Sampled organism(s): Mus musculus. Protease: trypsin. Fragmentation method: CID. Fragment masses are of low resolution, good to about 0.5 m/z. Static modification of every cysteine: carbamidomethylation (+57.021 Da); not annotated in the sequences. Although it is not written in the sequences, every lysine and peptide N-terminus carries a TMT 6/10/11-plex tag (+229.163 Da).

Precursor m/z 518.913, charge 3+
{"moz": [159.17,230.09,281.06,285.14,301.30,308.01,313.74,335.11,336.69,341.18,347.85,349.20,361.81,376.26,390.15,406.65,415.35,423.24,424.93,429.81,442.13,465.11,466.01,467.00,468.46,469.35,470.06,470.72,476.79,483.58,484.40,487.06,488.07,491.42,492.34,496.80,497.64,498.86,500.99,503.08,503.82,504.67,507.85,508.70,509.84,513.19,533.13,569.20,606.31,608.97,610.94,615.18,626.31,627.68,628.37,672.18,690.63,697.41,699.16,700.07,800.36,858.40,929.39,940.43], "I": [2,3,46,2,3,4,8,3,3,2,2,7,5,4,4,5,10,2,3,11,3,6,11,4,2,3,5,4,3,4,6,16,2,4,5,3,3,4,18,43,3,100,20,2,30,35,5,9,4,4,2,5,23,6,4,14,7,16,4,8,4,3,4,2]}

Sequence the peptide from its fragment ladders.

The precursor m/z of 518.913 at charge 3+ translates to a neutral mass of 1553.717 Da.

y series, read from the C-terminus, beginning at water plus a proton (19.018):
y2 335.11: +316.09 = possibly C(+57.02) + R (order not shown)
y4 569.20: +234.09 = possibly A + Y, or F + S, or H + P, or M(+15.99) + S (order not shown)
y5 626.31: +57.11 = G
y6 697.41: +71.10 = A
y8 940.43: +243.02 = possibly D + Q, or E + N, or G + W, or R + S (order not shown)
What remains between the final y ion and the whole peptide (MH+)? 614.29 = a stretch of undetermined residues

The b series is read from the N-terminus and starts from a proton (1.007):
b1 390.15: +389.14 = C(+57.02) with the terminal +229.16
b2 487.06: +96.91 = P
b3 615.18: +128.12 = Q
b4 672.18: +57.00 = G
b5 858.40: +186.22 = W
b6 929.39: +70.99 = A

That gives CPQGWAG<234.09><316.09>; these steps do not settle the rest.

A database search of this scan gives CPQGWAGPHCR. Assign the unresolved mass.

234.09 Da is PH, whose residues add up to 234.112.
316.09 Da is C[Carbamidomethyl]R, whose residues add up to 316.132.
Peptide mass: 1553.718 Da (calculated).

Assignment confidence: firm, 99%
Assigned peaks: [(513.19, "precursor-H2O+++"), (626.31, "y5"), (487.06, "b2"), (697.41, "y6"), (672.18, "b4"), (429.81, "b5++"), (569.20, "y4"), (313.74, "y5++"), (349.20, "y6++"), (615.18, "b3"), (470.72, "y8++"), (929.39, "b6"), (390.15, "b1"), (858.40, "b5"), (442.13, "y7++"), (335.11, "y2"), (488.07, "b2 isotope"), (940.43, "y8")]